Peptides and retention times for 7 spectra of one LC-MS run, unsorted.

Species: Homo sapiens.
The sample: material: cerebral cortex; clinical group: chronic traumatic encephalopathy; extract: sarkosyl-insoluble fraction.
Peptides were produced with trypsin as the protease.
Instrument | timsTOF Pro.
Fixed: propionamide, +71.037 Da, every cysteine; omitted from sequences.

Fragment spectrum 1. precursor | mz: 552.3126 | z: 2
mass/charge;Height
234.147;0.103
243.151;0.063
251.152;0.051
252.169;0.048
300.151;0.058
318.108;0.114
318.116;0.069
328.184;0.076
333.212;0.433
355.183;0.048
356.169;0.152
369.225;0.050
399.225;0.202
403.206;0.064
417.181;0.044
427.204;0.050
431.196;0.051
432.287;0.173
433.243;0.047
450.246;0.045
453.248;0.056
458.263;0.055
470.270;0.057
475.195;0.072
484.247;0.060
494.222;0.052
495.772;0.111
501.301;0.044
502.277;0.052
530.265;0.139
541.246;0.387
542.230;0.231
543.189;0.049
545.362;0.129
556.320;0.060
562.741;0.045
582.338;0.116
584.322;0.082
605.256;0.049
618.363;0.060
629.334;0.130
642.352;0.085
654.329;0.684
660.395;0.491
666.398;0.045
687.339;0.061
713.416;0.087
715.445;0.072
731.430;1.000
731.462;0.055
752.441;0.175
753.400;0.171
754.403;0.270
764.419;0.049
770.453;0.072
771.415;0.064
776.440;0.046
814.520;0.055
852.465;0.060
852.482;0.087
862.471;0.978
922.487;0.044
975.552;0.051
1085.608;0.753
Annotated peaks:
y2: 234.147
internal-DLV: 328.184
y3: 333.212
b3-18: 355.183
b3-17: 356.169
internal-ADLV: 399.225
b4-17: 427.204
internal-LMAD: 431.196
y4: 432.287
b5-18: 541.246
b5-17: 542.230
y5: 545.362
b6-18: 654.329
y6: 660.395
y7-18: 713.416
y7: 731.430
b7-18: 753.400
b7: 771.415
b8-18: 852.465
y8: 862.471
y9: 975.552
Candidates:
  QLMADLVVSK - 99%
RT (min): 53.9

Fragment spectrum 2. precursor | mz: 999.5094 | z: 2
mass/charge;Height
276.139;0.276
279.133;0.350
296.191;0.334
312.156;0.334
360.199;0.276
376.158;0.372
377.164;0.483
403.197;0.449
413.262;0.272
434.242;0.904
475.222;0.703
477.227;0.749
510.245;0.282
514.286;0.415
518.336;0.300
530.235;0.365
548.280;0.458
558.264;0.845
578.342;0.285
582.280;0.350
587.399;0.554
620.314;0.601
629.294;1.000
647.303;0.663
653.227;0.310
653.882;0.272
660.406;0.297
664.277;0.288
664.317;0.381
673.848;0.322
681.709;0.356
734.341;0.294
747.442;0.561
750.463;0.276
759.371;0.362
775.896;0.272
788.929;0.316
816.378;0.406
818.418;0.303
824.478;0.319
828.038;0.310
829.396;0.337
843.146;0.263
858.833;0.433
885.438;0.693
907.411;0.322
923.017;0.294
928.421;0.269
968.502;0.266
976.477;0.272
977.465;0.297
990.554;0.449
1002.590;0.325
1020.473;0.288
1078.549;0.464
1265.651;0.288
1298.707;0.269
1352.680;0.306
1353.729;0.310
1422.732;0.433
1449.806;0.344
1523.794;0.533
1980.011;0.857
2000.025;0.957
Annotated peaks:
b3-64: 312.156
b3: 376.158
y3: 434.242
b4: 475.222
b5-18: 558.264
b6-18: 629.294
b6: 647.303
y5: 660.406
b7: 734.341
y6: 747.442
y16(2+): 885.438
y13: 1422.732
y14: 1523.794
Candidates:
  DLM(ox)VTASSETSISLIWTK - 99%
RT (min): 106.8

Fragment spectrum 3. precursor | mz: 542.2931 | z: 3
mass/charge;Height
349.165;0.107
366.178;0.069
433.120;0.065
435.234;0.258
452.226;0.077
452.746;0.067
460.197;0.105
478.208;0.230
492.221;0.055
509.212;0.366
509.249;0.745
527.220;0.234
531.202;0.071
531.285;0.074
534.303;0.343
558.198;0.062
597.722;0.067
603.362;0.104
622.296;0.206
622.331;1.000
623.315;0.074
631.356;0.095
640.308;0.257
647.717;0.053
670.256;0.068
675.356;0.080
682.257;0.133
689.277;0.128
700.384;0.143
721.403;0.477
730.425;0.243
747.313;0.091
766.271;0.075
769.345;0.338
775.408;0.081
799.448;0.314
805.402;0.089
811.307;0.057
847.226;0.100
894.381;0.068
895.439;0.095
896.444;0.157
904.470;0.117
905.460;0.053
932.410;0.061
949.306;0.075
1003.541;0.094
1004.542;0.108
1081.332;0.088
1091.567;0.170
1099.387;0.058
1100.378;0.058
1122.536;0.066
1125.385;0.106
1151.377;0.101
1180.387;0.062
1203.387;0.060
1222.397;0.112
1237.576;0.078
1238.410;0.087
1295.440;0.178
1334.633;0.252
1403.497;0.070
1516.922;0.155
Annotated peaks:
b4: 435.234
y3: 452.226
y4-17: 492.221
y4: 509.249
b5: 534.303
a6: 603.362
y5: 622.331
b6: 631.356
y6: 721.403
b7: 730.425
y7: 895.439
b8: 904.470
b9: 1003.541
b9 M+1: 1004.542
y9: 1091.567
Candidates:
  VPTHVPVCVLGNYR - 99%
RT (min): 51.9

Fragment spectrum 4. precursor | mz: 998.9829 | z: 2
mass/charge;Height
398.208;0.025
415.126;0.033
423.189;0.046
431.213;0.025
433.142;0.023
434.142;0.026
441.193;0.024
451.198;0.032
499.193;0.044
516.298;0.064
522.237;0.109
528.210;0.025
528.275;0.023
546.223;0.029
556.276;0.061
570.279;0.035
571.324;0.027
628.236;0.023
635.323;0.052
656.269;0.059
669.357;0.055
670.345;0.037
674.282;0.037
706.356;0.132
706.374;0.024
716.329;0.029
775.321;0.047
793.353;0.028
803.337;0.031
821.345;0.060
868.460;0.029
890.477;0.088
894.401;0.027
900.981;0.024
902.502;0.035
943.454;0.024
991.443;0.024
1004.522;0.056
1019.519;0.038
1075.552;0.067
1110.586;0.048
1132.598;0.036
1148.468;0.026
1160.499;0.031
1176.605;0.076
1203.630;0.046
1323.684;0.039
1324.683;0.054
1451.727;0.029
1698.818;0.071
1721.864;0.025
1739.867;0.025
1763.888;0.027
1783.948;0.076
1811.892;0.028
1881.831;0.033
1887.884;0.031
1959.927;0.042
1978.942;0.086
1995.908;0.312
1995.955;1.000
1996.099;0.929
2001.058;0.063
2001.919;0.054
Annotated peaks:
b3-18: 415.126
b3: 433.142
y3: 451.198
y4: 522.237
b4-18: 528.210
b4: 546.223
y5-64: 571.324
y5: 635.323
b5-18: 656.269
b5: 674.282
y6: 706.356
a6: 793.353
b6-18: 803.337
b6: 821.345
y8: 890.477
y9: 1004.522
y10: 1075.552
b10-18: 1160.499
y11: 1176.605
y12: 1323.684
y12 M+1: 1324.683
y13: 1451.727
y15-17: 1721.864
Candidates:
  EECLQFTANALALAM(ox)ER - 99%
RT (min): 79.5

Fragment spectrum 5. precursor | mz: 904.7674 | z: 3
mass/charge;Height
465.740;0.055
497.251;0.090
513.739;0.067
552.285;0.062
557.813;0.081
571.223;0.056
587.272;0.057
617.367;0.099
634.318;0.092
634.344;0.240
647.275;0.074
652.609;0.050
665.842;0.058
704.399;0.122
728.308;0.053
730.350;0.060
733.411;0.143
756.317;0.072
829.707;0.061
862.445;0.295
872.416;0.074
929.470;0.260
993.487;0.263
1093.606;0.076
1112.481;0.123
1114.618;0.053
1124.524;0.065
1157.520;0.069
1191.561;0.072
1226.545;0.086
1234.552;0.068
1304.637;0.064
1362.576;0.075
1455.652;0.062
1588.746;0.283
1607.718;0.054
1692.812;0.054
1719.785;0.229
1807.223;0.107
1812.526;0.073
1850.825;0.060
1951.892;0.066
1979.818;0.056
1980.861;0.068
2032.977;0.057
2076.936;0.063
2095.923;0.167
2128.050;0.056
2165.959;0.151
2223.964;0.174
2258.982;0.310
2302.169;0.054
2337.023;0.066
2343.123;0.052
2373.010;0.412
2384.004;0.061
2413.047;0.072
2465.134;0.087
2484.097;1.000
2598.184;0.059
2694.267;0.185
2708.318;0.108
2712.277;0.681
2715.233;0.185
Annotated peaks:
y9(2+): 497.251
b5: 617.367
y6: 634.344
b11(2+): 665.842
b6: 704.399
b12(2+): 730.350
y7: 733.411
internal-PRDEEE: 756.317
y8: 862.445
y9: 993.487
y10: 1124.524
y21-18(2+): 1234.552
b13: 1588.746
b14: 1719.785
b15: 1850.825
y18: 2095.923
b18: 2165.959
y19: 2258.982
y20: 2373.010
b21: 2465.134
prec: 2712.277
Candidates:
  LILNYSPRDEEEEMMEVSLDATK - 99%
RT (min): 91.9

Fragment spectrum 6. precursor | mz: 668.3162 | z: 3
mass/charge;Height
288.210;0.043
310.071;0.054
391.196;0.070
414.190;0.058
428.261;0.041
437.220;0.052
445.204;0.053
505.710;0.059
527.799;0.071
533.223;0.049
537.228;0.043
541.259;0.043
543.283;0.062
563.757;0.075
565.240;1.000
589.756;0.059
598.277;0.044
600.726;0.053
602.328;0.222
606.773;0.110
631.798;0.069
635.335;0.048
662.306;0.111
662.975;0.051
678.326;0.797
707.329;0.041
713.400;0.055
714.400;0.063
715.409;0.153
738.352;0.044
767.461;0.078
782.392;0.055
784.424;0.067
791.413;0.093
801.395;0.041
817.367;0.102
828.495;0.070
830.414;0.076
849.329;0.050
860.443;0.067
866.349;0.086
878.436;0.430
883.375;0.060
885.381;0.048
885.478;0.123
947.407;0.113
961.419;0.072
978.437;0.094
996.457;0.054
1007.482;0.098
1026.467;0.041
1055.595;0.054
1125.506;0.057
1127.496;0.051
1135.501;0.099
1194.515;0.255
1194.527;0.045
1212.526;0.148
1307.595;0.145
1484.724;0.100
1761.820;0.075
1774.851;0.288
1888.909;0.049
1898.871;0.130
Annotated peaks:
y3: 391.196
y4: 565.240
b11(2+): 606.773
prec-18(3+): 662.306
y5: 678.326
y12(2+): 738.352
y6: 791.413
y14(2+): 830.414
y7-18: 860.443
b8-17: 866.349
y7: 878.436
b8: 883.375
b9-18: 978.437
b9: 996.457
y8: 1007.482
b10: 1125.506
b11-18: 1194.515
b11: 1212.526
b12-18: 1307.595
y15: 1774.851
y16: 1888.909
Candidates:
  NNDALHMSLESLICESR - 99%
RT (min): 76.8

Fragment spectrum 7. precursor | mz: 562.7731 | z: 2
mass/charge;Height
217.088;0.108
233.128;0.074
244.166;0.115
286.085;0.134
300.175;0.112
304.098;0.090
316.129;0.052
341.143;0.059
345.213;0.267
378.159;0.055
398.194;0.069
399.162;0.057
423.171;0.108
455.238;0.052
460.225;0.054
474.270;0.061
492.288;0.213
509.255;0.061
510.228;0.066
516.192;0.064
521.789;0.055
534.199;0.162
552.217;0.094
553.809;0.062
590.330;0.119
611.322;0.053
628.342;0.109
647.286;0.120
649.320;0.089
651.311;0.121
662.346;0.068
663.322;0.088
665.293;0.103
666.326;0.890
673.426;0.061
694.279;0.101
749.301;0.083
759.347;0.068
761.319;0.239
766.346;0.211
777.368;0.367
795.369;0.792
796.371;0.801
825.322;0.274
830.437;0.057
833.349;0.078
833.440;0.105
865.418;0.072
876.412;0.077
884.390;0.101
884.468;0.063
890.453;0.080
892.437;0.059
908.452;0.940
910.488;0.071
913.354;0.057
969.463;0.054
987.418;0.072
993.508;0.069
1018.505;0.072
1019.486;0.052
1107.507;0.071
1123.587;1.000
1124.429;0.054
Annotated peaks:
y2: 244.166
y3: 345.213
y6(2+): 398.194
internal-CFT: 423.171
y4-18: 474.270
y4: 492.288
y5: 666.326
y6-18: 777.368
y6: 795.369
y6 M+1: 796.371
y7-18: 890.453
y7: 908.452
y8-18: 1019.486
Candidates:
  SEIECFTPK - 99%
RT (min): 37.6